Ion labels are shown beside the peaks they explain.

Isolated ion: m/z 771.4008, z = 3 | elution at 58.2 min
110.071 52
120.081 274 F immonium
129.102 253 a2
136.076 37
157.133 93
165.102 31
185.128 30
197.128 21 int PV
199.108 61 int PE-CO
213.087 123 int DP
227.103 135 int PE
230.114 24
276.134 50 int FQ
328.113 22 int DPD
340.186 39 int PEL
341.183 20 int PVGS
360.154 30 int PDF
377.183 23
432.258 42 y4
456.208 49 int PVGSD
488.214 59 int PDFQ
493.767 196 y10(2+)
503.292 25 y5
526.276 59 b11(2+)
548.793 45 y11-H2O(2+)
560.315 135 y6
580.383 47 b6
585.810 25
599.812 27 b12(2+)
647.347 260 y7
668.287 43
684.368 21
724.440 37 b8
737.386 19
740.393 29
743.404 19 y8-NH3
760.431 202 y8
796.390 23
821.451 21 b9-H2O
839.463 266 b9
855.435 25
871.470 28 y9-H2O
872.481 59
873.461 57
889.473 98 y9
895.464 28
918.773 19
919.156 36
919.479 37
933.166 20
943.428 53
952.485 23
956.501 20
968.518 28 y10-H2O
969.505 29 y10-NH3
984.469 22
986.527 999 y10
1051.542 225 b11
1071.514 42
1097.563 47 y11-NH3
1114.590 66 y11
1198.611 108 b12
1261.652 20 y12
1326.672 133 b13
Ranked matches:
* VGVKPVGSDPDFQPELSGAGSRL (99%)
Modifications: none
Molecular formula: C101H162N28O34
Theoretical neutral mass: 2311.1808 Da
Precursor mass error: -0.1 ppm
Share of listed intensity explained: 83%
Backbone bonds with an ion: 12 of 22
Protein match: Thioredoxin-like protein 1 (TXNL1, O43396)
Organism: Homo sapiens
Precursor neutral mass: 2311.181 Da
Order not shown by the fragments: V1-V6, G7-S8, P10-D11, G20-L23

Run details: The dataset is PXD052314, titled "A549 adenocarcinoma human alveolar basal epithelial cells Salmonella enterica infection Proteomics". Species in the dataset: Escherichia coli and Homo sapiens. The sample: strain: A549; material: cells. The experiment did not involve protease digestion of the sample. Fragmentation by HCD; spectra measured on Orbitrap Exploris 480.